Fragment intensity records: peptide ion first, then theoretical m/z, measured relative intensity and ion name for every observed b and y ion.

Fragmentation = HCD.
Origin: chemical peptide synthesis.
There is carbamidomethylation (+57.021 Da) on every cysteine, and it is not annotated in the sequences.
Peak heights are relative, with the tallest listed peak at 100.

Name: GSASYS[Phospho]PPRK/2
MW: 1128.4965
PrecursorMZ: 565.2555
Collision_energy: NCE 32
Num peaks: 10
145.061 13 b2+
147.113 22 y1+
303.130 9 b4+
400.267 9 y3+
457.710 9 y7++
493.229 9 y8++
497.319 100 y4+
664.318 13 y5+
827.381 10 y6+
914.413 20 y7+

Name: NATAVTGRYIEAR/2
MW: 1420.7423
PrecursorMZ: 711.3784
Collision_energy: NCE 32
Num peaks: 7
175.119 25 y1+
186.087 17 b2+
246.156 100 y2+
358.172 8 b4+
1047.558 17 b10+
1176.601 67 b11+
1247.638 8 b12+

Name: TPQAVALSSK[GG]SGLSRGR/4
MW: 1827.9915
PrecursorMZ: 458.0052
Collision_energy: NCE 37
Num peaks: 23
130.085 12 y3+++
175.119 13 y1+
199.108 5 b2+
232.140 6 y2+
323.193 8 y6++
327.166 5 b3+
354.532 2 y9+++
366.709 45 y7++
383.543 3 y10+++
398.203 21 b4+
475.274 3 y4+
487.778 17 y8++
497.272 19 b5+
531.294 40 y9++
544.304 2 y15+++
568.309 18 b6+
574.810 100 y10++
631.352 19 y11++
645.379 5 y6+
666.871 26 y12++
716.405 15 y13++
732.411 7 y7+
751.924 6 y14++

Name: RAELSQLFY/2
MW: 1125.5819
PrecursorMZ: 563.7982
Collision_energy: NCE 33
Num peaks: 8
182.081 34 y1+
329.150 23 y2+
357.188 3 b3+
470.272 10 b4+
557.304 7 b5+
685.363 96 b6+
798.447 100 b7+
945.515 26 b8+

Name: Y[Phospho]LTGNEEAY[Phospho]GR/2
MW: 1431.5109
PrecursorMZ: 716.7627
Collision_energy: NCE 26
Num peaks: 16
175.119 26 y1+
232.140 23 y2+
357.121 39 b2+
458.169 49 b3+
475.170 28 y3+
538.706 96 y9++
546.207 43 y4+
595.248 6 y10++
629.233 7 b5+
675.250 37 y5+
758.276 7 b6+
804.292 29 y6+
918.335 36 y7+
958.355 8 b8+
975.357 100 y8+
1076.404 80 y9+

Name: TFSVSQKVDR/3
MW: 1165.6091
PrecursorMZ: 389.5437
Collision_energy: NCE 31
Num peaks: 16
175.119 34 y1+
249.123 11 b2+
259.158 3 y4++
290.146 11 y2+
323.188 4 y5++
366.704 49 y6++
389.214 38 y3+
389.708 8 b7++
416.238 17 y7++
459.754 77 y8++
517.309 46 y4+
533.288 18 y9++
645.368 16 y5+
732.400 100 y6+
831.468 9 y7+
918.500 7 y8+

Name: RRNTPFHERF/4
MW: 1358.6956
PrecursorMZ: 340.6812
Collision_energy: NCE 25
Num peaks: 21
157.108 4 b2++
166.086 5 y1+
214.130 4 b3++
264.654 63 b4++
294.648 26 y4++
303.832 13 b7+++
313.180 5 b5++
322.187 17 y2+
346.846 3 b8+++
368.182 2 y5++
386.714 100 b6++
416.709 11 y6++
427.252 7 b3+
451.230 93 y3+
455.244 8 b7++
467.233 3 y7++
519.765 2 b8++
588.289 45 y4+
625.353 2 b5+
735.357 4 y5+
832.410 2 y6+

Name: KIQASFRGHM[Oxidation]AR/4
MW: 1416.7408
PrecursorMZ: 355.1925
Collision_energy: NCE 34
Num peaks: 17
175.119 100 y1+
242.186 11 b2+
246.156 96 y2+
294.140 4 y5++
326.496 7 y8+++
370.245 11 b3+
372.190 7 y6++
393.191 25 y3+
441.282 7 b4+
444.756 7 b8++
445.724 25 y7++
489.240 50 y8++
513.286 7 b9++
524.759 96 y9++
530.250 4 y4+
587.272 11 y5+
588.788 68 y10++

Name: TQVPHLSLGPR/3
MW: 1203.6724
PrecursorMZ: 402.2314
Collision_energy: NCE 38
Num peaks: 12
175.119 10 y1+
230.114 27 b2+
272.172 6 y2+
282.150 1 b5++
329.193 23 y3+
390.230 49 y7++
438.756 15 y8++
442.277 21 y4+
529.309 100 y5+
642.393 97 y6+
779.452 30 y7+
876.505 22 y8+

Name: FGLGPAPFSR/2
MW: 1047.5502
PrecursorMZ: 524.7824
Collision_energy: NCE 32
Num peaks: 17
175.119 4 y1+
205.097 32 b2+
262.151 2 y2+
289.158 1 y5++
318.181 7 b3+
337.685 23 y6++
366.195 11 y7++
375.203 7 b4+
409.219 2 y3+
422.737 2 y8++
506.272 50 y4+
543.293 1 b6+
577.309 11 y5+
674.362 76 y6+
731.383 100 y7+
844.468 10 y8+
901.489 15 y9+

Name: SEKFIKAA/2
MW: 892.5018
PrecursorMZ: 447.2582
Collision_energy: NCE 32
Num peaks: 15
161.092 82 y2+
217.082 55 b2+
289.187 91 y3+
339.221 48 y6++
345.177 31 b3+
367.216 8 b6++
402.271 32 y4+
402.734 46 b7++
403.742 8 y7++
492.245 100 b4+
549.340 62 y5+
605.329 68 b5+
677.434 60 y6+
733.424 9 b6+
806.477 2 y7+

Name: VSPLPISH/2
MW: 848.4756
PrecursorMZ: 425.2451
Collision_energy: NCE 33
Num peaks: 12
156.077 23 y1+
187.108 14 b2+
227.126 7 y4++
243.109 59 y2+
283.668 1 y5++
332.195 12 y6++
356.193 6 y3+
375.711 2 y7++
453.246 100 y4+
566.330 12 y5+
663.382 9 y6+
750.414 2 y7+